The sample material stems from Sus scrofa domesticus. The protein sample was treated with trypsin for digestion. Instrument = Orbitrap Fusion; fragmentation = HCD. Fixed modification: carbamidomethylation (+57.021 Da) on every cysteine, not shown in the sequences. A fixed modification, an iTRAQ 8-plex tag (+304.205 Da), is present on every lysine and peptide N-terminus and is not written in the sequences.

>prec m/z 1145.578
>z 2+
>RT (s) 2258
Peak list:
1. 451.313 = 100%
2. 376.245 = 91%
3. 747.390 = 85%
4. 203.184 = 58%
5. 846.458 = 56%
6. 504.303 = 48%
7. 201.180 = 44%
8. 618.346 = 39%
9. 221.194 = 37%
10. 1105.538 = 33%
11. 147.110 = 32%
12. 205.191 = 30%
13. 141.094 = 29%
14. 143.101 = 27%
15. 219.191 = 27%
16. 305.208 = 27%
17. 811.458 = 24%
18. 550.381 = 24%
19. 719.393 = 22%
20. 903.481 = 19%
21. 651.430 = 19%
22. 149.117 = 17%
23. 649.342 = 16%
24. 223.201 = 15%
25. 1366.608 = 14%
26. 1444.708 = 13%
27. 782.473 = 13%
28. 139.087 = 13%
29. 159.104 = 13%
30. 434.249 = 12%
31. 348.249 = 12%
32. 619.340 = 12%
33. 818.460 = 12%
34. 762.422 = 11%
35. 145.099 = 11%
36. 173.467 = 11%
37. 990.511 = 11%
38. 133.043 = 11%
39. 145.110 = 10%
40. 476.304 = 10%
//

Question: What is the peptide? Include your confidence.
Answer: AQNEVGSDTCICTVK, probability 99%

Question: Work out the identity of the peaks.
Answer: 451.313 = y1, 376.245 = b1, 747.390 = b4, 846.458 = b5, 504.303 = b2, 618.346 = b3, 1105.538 = b8, 811.458 = y4, 550.381 = y2, 719.393 = a4, 903.481 = b6, 651.430 = y3, 1366.608 = b10, 1444.708 = y10, 348.249 = a1, 818.460 = a5, 990.511 = b7, 133.043 = imm C(cam), 476.304 = a2

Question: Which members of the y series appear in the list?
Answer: y1, y2, y3, y4 and y10.

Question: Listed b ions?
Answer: b1, b2, b3, b4, b5, b6, b7, b8 and b10.

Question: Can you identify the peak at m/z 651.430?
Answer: m/z 651.430 is due to y3, that is, the last 3 residues (TVK), charge 1+.

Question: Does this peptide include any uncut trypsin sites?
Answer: Count: 0.